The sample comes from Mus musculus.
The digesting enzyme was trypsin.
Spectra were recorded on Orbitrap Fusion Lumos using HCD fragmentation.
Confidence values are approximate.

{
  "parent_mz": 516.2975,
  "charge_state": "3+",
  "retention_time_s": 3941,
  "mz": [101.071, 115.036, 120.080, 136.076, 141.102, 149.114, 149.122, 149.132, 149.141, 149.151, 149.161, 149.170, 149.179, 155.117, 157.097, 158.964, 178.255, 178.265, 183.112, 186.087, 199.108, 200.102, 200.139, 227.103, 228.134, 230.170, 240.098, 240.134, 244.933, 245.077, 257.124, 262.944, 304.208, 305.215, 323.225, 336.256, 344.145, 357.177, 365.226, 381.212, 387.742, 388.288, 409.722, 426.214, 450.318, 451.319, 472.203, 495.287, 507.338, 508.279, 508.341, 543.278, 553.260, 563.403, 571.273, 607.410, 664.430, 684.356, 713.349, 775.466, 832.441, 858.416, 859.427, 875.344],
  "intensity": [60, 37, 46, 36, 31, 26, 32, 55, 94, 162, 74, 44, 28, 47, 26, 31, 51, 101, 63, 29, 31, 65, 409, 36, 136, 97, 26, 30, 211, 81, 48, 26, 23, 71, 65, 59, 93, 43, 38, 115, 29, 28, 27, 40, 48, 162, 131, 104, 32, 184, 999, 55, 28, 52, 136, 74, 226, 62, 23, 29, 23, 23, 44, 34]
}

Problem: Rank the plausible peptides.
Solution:
- NIEDVIAQGVGK(tmtpro) - very high

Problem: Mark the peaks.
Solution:
immonium Q 101.071
GV internal 157.097
QG internal 186.087
AQ internal 200.102
a2 200.139
b2 228.134
ED internal 245.077
AQG internal 257.124
y3++ 304.208
whole tag 305.215
EDV internal 344.145
b3 357.177
y1 451.319
b4 472.203
y2 508.341
a5 543.278
b5-H2O 553.260
b5 571.273
y3 607.410
y4 664.430
b6 684.356
y5-NH3 775.466